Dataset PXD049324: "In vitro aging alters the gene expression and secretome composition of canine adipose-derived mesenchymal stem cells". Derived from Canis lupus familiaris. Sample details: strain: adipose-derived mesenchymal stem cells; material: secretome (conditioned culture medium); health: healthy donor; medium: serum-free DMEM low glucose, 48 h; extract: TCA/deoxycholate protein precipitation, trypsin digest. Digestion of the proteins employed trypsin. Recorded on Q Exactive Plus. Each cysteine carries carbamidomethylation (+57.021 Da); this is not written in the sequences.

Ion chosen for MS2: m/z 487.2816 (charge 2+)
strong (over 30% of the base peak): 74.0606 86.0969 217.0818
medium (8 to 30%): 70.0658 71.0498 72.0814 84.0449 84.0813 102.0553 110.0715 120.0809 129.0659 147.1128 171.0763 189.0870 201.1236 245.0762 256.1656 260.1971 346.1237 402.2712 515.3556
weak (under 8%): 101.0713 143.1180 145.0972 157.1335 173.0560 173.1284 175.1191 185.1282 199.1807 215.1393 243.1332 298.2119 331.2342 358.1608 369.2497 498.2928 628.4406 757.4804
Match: TDELLAAIK
Estimated confidence: very high, 99%
Chemical formula: C43H76N10O15
Calculated monoisotopic mass: 972.5492 Da
Mass error: -0.5 ppm
Cleavages seen: 7 of 8
Residues the ladder does not order: T1-D2
Annotation:
ion	m/z
a1	74.0606
Imm-E-H2O	84.0449
Imm-K-NH3	84.0813
Imm-L/I	86.0969
Imm-E	102.0553
y1	147.1128
internal LA-CO	157.1335
internal LA	185.1282
a2	189.0870
internal EL-CO	215.1393
b2	217.0818
internal EL	243.1332
internal DE	245.0762
internal LAA	256.1656
y2	260.1971
internal LLA	298.2119
y3	331.2342
b3	346.1237
internal DEL	358.1608
internal LLAA	369.2497
y4	402.2712
y5	515.3556
y6	628.4406
y7	757.4804